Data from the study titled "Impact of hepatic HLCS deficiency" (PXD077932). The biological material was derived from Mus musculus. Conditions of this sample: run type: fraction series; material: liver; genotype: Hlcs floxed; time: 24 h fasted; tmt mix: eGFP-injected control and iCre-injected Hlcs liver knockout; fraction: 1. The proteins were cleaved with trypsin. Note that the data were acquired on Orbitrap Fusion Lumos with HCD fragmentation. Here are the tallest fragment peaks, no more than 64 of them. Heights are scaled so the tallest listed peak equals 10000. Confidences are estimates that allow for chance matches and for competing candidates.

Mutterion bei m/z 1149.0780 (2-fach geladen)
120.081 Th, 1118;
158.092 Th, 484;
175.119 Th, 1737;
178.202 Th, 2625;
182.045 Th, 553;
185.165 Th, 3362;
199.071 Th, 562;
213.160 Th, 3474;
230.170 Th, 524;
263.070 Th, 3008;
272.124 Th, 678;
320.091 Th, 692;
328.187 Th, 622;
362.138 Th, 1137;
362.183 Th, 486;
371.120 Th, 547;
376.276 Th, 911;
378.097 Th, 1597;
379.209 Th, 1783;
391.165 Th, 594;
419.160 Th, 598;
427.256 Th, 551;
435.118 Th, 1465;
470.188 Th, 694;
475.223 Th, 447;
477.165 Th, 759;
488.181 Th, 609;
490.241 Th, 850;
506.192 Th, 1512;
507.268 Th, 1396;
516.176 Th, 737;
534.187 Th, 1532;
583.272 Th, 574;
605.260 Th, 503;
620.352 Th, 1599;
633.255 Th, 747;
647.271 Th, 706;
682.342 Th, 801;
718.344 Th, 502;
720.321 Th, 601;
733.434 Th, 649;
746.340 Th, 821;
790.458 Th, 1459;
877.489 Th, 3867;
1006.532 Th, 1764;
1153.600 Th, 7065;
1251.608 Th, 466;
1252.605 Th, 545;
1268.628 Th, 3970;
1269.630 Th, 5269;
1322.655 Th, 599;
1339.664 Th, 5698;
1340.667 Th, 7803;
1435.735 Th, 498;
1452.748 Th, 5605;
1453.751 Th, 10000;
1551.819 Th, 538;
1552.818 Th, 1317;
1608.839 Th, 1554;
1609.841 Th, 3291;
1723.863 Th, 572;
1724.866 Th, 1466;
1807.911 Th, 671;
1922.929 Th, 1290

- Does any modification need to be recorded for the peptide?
  Yes - oxidation on M5.

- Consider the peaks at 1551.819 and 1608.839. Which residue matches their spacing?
  The residue matching the gap of 57.020 is glycine (G), residue mass 57.021.

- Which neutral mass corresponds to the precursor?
  With 1.00728 as the proton mass, (m/z − 1.00728) × 2 = 2296.141 Da.

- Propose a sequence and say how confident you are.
  VLVDM[+15.9949]DGVLADFESGLLQGFR, confident, 99%

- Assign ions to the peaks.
  175.12 -> y(1); 379.21 -> y(3); 507.27 -> y(4); 620.35 -> y(5); 733.43 -> y(6); 790.46 -> y(7); 877.49 -> y(8); 1006.53 -> y(9); 1153.60 -> y(10); 1268.63 -> y(11); 1339.66 -> y(12); 1452.75 -> y(13); 1551.82 -> y(14); 1608.84 -> y(15); 1723.86 -> y(16); 213.16 -> b(2); 427.26 -> b(4); 746.34 -> b(7); 158.09 -> y(1)-NH3; 362.18 -> y(3)-NH3; 490.24 -> y(4)-NH3; 1251.61 -> y(11)-NH3; 1435.74 -> y(13)-NH3; 682.34 -> b(7)-CH4SO; 185.17 -> a(2); 718.34 -> a(7); 263.07 -> int DM[+15.9949]; 272.12 -> int DGV; 320.09 -> int M[+15.9949]DG; 328.19 -> int LVD; 362.14 -> int VDM[+15.9949]; 378.10 -> int DM[+15.9949]D; 419.16 -> int M[+15.9949]DGV; 435.12 -> int DM[+15.9949]DG; 475.22 -> int LVDM[+15.9949]; 477.17 -> int VDM[+15.9949]D; 120.08 -> immonium F; 1252.61 -> y(11)-NH3+i; 1269.63 -> y(11)+i; 1340.67 -> y(12)+i

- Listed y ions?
  y1, y3, y4, y5, y6, y7, y8, y9, y10, y11, y12, y13, y14, y15 and y16.

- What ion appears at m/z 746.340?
  mz=746.340; ion=b(7); description=the first 7 residues (VLVDMDG), charge 1+

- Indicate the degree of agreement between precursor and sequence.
  The error is +0.2 ppm, given a calculated m/z of 1149.0777.

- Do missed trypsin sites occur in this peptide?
  Count: 0.